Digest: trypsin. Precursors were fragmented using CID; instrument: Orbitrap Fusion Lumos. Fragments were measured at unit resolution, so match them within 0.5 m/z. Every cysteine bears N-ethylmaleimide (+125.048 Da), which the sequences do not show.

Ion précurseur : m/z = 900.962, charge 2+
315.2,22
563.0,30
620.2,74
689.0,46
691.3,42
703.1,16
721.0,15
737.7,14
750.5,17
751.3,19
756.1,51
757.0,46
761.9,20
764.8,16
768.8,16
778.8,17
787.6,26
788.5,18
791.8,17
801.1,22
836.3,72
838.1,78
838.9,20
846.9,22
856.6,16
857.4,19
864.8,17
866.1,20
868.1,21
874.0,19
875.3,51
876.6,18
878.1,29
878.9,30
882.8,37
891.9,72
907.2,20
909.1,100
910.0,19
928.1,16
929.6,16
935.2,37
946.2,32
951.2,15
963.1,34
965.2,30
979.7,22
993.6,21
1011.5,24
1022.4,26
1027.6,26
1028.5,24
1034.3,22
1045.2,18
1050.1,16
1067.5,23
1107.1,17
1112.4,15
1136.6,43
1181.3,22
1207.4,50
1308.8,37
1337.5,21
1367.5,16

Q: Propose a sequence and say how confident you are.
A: LSEYTANIAFAGFTAPK (prob. 0.99)

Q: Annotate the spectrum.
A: {"315.2": "y3", "563.0": "y5", "620.2": "y6", "691.3": "y7", "838.1": "y8", "838.9": "y8 13C", "891.9": "parent-H2O++", "909.1": "y9", "910.0": "y9 13C", "963.1": "b9", "1022.4": "y10", "1136.6": "y11", "1181.3": "b11", "1207.4": "y12", "1308.8": "y13", "1367.5": "b13-H2O"}

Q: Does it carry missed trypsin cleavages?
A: No site was missed.

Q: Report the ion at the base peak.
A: The peak at m/z 909.1 belongs to y9, i.e. the last 9 residues (AFAGFTAPK), charge 1+.

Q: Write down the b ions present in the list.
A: b9 and b11.

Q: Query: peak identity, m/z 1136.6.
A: m/z 1136.6 = y11; the last 11 residues (NIAFAGFTAPK), charge 1+.